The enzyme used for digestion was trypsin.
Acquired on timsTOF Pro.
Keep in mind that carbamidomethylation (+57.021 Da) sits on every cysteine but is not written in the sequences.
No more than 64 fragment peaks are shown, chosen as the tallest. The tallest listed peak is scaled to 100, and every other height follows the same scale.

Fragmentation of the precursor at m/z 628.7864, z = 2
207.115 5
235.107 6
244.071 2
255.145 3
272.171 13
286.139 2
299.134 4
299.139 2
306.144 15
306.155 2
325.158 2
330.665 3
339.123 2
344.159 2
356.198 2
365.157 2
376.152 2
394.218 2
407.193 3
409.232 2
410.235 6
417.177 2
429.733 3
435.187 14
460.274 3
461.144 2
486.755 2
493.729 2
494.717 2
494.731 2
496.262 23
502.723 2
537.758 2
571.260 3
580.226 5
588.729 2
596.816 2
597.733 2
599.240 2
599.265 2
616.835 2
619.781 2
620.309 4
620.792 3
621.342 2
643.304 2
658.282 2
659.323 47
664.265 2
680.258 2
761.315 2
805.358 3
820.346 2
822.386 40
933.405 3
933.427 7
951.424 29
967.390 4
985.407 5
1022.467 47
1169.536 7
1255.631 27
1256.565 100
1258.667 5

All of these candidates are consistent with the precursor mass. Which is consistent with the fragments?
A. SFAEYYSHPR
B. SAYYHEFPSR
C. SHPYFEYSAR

Choice A, SFAEYYSHPR. b and y ions matched: 13 for A, 2 for B and 2 for C.

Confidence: 99%
Peaks accounted for:
a2	207.115
b2	235.107
y2-17	255.145
y2	272.171
b3	306.144
a4	407.193
y3	409.232
b4-18	417.177
b4	435.187
y4	496.262
p-18^2	619.781
y5	659.323
b6	761.315
y6-17	805.358
y6	822.386
y7-18	933.427
y7	951.424
b8-18	967.390
b8	985.407
y8	1022.467
y9	1169.536
p	1256.565